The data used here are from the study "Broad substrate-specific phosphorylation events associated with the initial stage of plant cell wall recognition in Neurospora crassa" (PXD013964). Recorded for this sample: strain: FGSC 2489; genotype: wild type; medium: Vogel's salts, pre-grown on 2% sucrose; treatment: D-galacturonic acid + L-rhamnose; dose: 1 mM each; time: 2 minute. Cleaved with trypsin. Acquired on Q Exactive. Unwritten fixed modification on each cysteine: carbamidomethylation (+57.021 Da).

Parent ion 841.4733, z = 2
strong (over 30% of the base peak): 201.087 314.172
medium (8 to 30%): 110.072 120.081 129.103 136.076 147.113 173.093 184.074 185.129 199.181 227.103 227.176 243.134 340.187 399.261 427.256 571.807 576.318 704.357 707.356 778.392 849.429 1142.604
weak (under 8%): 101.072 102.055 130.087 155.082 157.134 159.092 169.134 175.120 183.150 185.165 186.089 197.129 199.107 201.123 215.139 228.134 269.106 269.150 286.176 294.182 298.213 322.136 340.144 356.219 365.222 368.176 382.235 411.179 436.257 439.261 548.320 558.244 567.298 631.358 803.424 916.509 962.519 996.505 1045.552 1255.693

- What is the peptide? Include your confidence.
  AELILPELVHMAAFK
Match confidence: secure
Alternatives: none

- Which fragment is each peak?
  {"immonium E": 102.055, "immonium H": 110.072, "immonium F": 120.081, "y1-H2O+": 129.103, "y1-NH3+": 130.087, "y1+": 147.113, "a2+": 173.093, "int. PE-CO": 199.107, "int. LI-CO": 199.181, "b2+": 201.087, "int. EL-CO": 215.139, "int. PE": 227.103, "int. LI": 227.176, "int. EL": 243.134, "int. HM": 269.106, "a3+": 286.176, "y2+": 294.182, "b3+": 314.172, "int. HMA": 340.144, "int. LPE": 340.187, "int. ELI": 356.219, "y3+": 365.222, "int. VHM": 368.176, "a4+": 399.261, "int. HMAA": 411.179, "b4+": 427.256, "y4+": 436.257, "y5+": 567.298, "y10++": 571.807, "int. PELVH": 576.318, "y6+": 704.357, "int. PELVHM": 707.356, "y7+": 803.424, "y8+": 916.509, "y9+": 1045.552, "y10+": 1142.604, "y11+": 1255.693}

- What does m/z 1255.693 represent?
  What appears at m/z 1255.693 is y11+, namely the last 11 residues (LPELVHMAAFK), charge 1+.

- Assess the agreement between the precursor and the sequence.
  The calculated m/z equals 841.4709; accordingly, the error equals +2.8 ppm.